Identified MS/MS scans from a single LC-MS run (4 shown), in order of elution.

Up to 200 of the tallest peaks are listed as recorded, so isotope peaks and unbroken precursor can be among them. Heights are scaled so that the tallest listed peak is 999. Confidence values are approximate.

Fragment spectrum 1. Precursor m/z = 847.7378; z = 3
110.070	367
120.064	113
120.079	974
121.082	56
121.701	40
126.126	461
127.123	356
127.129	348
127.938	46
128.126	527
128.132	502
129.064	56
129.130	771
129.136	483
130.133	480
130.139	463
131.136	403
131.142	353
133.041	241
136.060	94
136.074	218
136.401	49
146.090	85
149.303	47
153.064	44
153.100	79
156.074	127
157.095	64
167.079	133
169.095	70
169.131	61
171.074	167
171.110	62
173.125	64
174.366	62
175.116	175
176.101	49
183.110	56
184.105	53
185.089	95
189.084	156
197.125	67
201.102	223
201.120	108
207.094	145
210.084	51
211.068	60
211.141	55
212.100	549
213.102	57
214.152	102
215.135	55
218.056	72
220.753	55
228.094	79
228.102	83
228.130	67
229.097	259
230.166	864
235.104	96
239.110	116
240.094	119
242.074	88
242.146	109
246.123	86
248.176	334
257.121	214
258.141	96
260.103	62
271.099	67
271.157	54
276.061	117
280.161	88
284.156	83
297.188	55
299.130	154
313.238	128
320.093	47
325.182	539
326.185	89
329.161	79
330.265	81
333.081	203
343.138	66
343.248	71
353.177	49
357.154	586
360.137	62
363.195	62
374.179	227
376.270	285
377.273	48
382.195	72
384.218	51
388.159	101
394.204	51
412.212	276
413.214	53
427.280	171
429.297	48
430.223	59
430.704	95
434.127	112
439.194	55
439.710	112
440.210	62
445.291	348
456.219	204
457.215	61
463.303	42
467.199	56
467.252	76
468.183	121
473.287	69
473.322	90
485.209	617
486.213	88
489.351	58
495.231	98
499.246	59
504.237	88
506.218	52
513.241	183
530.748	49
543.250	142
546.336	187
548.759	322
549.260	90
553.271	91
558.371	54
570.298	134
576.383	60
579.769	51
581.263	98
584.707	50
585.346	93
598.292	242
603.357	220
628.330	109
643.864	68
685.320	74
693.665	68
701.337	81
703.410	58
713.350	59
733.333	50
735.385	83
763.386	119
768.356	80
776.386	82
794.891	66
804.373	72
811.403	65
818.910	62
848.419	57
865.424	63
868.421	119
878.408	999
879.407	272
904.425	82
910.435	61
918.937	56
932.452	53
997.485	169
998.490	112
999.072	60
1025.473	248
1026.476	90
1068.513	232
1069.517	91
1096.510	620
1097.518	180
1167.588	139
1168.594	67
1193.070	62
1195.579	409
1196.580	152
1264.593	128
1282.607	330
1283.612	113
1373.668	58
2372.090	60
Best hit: K[+229.1629]STGC[+57.0215]DFAVSPNLMPMQQIST
P(correct): 98%
Chemical formula: C105[13C]4H178N27[15N]O35S3
Fragment assignments: y1+ (120.064); F immonium (120.079); F immonium isotope (121.082); reporter (126.126); reporter (127.123); reporter (127.129); reporter (128.126); reporter (128.132); reporter (129.130); reporter (129.136); reporter (130.133); reporter (130.139); reporter (131.136); reporter (131.142); C(cam) immonium (133.041); y2-H2O+ (189.084); y2+ (207.094); tag ion (230.166); AVS internal (258.141); VSP internal (284.156); SPN internal (299.130); PNL internal (325.182); PNL internal isotope (326.185); a1+ (330.265); GC[+57.0215]D internal (333.081); PMQ internal (357.154); MPM internal (360.137); b5++ (382.195); MQQ internal (388.159); SPNL internal (412.212); SPNL internal isotope (413.214); b2-H2O+ (427.280); y4-H2O+ (430.223); b6-H2O++ (430.704); TGC[+57.0215]D internal (434.127); b6++ (439.710); b6++ isotope (440.210); b2+ (445.291); PNLM internal (456.219); PMQQ internal (485.209); PMQQ internal isotope (486.213); b7-H2O++ (504.237); b7++ (513.241); b3+ (546.336); b8++ (548.759); b8++ isotope (549.260); PNLMP internal (553.271); b4-H2O+ (585.346); b9++ (598.292); b4+ (603.357); PMQQIS internal (685.320); a5+ (735.385); b5+ (763.386); b13-H2O++ (794.891); y7+ (804.373); b6+ (878.408); b6+ isotope (879.407); a7+ (997.485); a7+ isotope (998.490); b7+ (1025.473); b7+ isotope (1026.476); a8+ (1068.513); a8+ isotope (1069.517); b8+ (1096.510); b8+ isotope (1097.518); a9+ (1167.588); a9+ isotope (1168.594); b9+ (1195.579); b9+ isotope (1196.580); b10-H2O+ (1264.593); b10+ (1282.607); b10+ isotope (1283.612)

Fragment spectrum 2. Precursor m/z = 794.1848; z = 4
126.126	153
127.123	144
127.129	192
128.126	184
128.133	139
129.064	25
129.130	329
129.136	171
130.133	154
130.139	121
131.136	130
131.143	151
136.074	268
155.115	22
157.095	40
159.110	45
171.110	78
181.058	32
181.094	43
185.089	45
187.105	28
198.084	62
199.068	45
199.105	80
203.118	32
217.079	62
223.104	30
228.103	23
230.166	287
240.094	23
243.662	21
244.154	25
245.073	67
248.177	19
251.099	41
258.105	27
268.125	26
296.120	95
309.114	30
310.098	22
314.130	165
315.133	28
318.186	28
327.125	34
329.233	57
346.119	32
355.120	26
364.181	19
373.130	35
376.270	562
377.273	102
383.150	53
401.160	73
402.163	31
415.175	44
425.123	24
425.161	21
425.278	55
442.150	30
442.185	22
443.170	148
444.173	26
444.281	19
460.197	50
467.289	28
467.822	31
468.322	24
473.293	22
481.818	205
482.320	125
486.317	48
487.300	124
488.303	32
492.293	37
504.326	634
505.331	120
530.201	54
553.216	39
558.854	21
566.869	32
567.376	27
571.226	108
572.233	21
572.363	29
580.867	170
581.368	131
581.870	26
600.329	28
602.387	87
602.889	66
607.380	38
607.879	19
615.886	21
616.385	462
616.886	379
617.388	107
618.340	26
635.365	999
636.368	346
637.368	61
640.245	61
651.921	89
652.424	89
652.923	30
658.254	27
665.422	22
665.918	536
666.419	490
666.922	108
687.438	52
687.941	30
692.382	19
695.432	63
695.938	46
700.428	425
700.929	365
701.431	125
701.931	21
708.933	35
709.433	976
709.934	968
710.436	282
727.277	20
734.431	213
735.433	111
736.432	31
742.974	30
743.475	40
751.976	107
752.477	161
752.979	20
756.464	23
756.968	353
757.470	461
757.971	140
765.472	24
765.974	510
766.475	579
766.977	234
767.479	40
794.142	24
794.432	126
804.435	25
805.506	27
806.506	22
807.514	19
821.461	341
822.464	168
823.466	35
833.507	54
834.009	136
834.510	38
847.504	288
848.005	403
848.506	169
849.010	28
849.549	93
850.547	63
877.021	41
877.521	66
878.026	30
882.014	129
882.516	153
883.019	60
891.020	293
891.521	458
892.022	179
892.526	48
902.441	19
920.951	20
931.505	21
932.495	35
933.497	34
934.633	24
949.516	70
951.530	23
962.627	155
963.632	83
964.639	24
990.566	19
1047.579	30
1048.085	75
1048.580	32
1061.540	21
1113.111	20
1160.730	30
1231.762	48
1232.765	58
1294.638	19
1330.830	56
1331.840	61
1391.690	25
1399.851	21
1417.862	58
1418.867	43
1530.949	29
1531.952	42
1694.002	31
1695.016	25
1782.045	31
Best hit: [+229.1629]-VYK[+229.1629]LPTAVSLYSPTDEQSVMQK[+229.1629] via the M+2 peak
P(correct): 99%
Chemical formula: C135[13C]12H238N29[15N]3O42S
Fragment assignments: reporter (126.126); reporter (127.123); reporter (127.129); reporter (128.126); reporter (128.133); reporter (129.130); reporter (129.136); reporter (130.133); reporter (130.139); reporter (131.136); reporter (131.143); Y immonium (136.074); SP-CO internal (157.095); VS-CO internal (159.110); AV internal (171.110); PT-H2O internal (181.094); SP internal (185.089); VS internal (187.105); TD-H2O internal (199.068); PT internal (199.105); TD internal (217.079); YS-CO internal (223.104); tag ion (230.166); EQ-H2O internal (240.094); y2-NH3++ (244.154); DE internal (245.073); YS internal (251.099); EQ internal (258.105); PTD-H2O internal (296.120); PTD internal (314.130); PTD internal isotope (315.133); y3++ (318.186); b1+ (329.233); TDE internal (346.119); DEQ-H2O internal (355.120); SLY internal (364.181); DEQ internal (373.130); y1+ (376.270); y1+ isotope (377.273); SPTD internal (401.160); SPTD internal isotope (402.163); b3++ (425.278); PTDE internal (443.170); PTDE internal isotope (444.173); b4++ (481.818); b4++ isotope (482.320); y2-H2O+ (486.317); y2-NH3+ (487.300); y2-NH3+ isotope (488.303); b2+ (492.293); y2+ (504.326); y2+ isotope (505.331); PTDEQ internal (571.226); PTDEQ internal isotope (572.233); b6++ (580.867); b6++ isotope (581.368); b6++ 2nd isotope (581.870); b7-H2O++ (607.380); b7-H2O++ isotope (607.879); b7++ (616.385); b7++ isotope (616.886); b7++ 2nd isotope (617.388); y3-NH3+ (618.340); y3+ (635.365); y3+ isotope (636.368); y3+ 2nd isotope (637.368); PTDEQS internal (658.254); b8++ (665.918); b8++ isotope (666.419); b8++ 2nd isotope (666.922); b9-H2O++ (700.428); b9-H2O++ isotope (700.929); b9-H2O++ 2nd isotope (701.431); b9-H2O++ 3rd isotope (701.931); b9++ (709.433); b9++ isotope (709.934); b9++ 2nd isotope (710.436); y4+ (734.431); y4+ isotope (735.433); y4+ 2nd isotope (736.432); b10-H2O++ (756.968); b10-H2O++ isotope (757.470); b10-H2O++ 2nd isotope (757.971); b10++ (765.974); b10++ isotope (766.475); b10++ 2nd isotope (766.977); b10++ 3rd isotope (767.479); y5-NH3+ (804.435); y5+ (821.461); y5+ isotope (822.464); y5+ 2nd isotope (823.466); b11++ (847.504); b11++ isotope (848.005); b11++ 2nd isotope (848.506); b11++ 3rd isotope (849.010); b3+ (849.549); b3+ isotope (850.547); b12-H2O++ (882.014); b12-H2O++ isotope (882.516); b12-H2O++ 2nd isotope (883.019); b12++ (891.020); b12++ isotope (891.521); b12++ 2nd isotope (892.022); b12++ 3rd isotope (892.526); y6-H2O+ (931.505); y6-NH3+ (932.495); y6-NH3+ isotope (933.497); a4+ (934.633); y6+ (949.516); b4+ (962.627); b4+ isotope (963.632); b4+ 2nd isotope (964.639); b15++ (1047.579); b15++ isotope (1048.085); b15++ 2nd isotope (1048.580); y7-NH3+ (1061.540); b6+ (1160.730); b7+ (1231.762); b7+ isotope (1232.765); y9+ (1294.638); b8+ (1330.830); b8+ isotope (1331.840); y10+ (1391.690); b9-H2O+ (1399.851); b9+ (1417.862); b9+ isotope (1418.867); b10+ (1530.949); b10+ isotope (1531.952); b11+ (1694.002); b11+ isotope (1695.016)

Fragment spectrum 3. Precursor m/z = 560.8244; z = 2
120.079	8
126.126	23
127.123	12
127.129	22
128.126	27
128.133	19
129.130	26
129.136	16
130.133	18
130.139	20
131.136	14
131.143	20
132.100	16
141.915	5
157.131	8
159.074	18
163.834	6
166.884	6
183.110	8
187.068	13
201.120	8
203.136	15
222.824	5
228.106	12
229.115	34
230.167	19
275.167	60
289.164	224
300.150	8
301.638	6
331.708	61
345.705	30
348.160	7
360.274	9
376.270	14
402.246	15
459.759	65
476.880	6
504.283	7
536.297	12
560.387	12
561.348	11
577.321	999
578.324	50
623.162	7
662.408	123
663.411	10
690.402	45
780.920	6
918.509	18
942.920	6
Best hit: [+229.1629]-ID[-18.0106]HILDAL
P(correct): 85%
Not ruled out: none of these (prob. 15%)
Chemical formula: C49[13C]4H86N11[15N]O14
Fragment assignments: reporter (126.126); reporter (127.123); reporter (127.129); reporter (128.126); reporter (128.133); reporter (129.130); reporter (129.136); reporter (130.133); reporter (130.139); reporter (131.136); reporter (131.143); y1+ (132.100); DA-CO internal (159.074); DA internal (187.068); LD-CO internal (201.120); y2+ (203.136); LD internal (229.115); tag ion (230.167); y3-H2O+ (300.150); b4++ (345.705); D[-18.0106]HI internal (348.160); b5++ (402.246); b6++ (459.759); b3+ (577.321); b3+ isotope (578.324); a4+ (662.408); a4+ isotope (663.411); b4+ (690.402); b6+ (918.509)

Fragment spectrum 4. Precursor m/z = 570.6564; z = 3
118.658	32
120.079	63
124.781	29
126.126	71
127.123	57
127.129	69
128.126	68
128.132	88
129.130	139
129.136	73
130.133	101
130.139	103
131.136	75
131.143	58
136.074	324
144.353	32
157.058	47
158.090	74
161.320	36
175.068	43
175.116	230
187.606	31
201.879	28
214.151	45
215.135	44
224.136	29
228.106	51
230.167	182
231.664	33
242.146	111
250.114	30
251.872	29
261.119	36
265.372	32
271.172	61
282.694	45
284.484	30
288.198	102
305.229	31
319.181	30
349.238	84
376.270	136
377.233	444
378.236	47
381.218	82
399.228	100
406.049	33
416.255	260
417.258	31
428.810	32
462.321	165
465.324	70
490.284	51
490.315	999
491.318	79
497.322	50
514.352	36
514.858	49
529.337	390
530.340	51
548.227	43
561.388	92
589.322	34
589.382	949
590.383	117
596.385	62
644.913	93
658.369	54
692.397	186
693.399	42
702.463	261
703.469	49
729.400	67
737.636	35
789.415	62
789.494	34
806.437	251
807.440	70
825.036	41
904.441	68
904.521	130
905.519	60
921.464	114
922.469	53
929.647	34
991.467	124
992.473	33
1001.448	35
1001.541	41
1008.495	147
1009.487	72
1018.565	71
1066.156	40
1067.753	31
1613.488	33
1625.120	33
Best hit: [+229.1629]-FIVLSN[+0.9840]NYLQIR
P(correct): 99%
Chemical formula: C77[13C]4H129N18[15N]O21
Fragment assignments: F immonium (120.079); reporter (126.126); reporter (127.123); reporter (127.129); reporter (128.126); reporter (128.132); reporter (129.130); reporter (129.136); reporter (130.133); reporter (130.139); reporter (131.136); reporter (131.143); Y immonium (136.074); y1-NH3+ (158.090); y1+ (175.116); LQ-CO internal (214.151); tag ion (230.167); LQ internal (242.146); y2-NH3+ (271.172); y2+ (288.198); a1+ (349.238); b1+ (377.233); b1+ isotope (378.236); y3-NH3+ (399.228); y3+ (416.255); y3+ isotope (417.258); a2+ (462.321); b2+ (490.315); b2+ isotope (491.318); y4+ (529.337); y4+ isotope (530.340); a3+ (561.388); b3+ (589.382); b3+ isotope (590.383); y5+ (692.397); y5+ isotope (693.399); b4+ (702.463); b4+ isotope (703.469); y6-NH3+ (789.415); b5+ (789.494); y6+ (806.437); y6+ isotope (807.440); y7-NH3+ (904.441); b6+ (904.521); b6+ isotope (905.519); y7+ (921.464); y7+ isotope (922.469); y8-NH3+ (991.467); y8-NH3+ isotope (992.473); b7-NH3+ (1001.541); y8+ (1008.495); b7+ (1018.565)

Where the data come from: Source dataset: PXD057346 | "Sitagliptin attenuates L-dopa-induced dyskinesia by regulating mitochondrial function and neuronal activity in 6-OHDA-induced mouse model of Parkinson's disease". Sample origin: Mus musculus. Striatal proteins digested on S-Trap with trypsin/LysC, TMT 11-plex labelled, pooled, high-pH reversed-phase fractionated into 24 fractions; nanoLC on C18 with Orbitrap Exploris 240 plus FAIMS Pro (CV -45/-60), HCD MS/MS. Sample details: run type: fraction series; material: striatum; mixed conditions: vehicle + L-dopa and sitagliptin + L-dopa; fraction: fraction 01. The digest was prepared with trypsin. Run on Orbitrap Exploris 240, fragmented with HCD.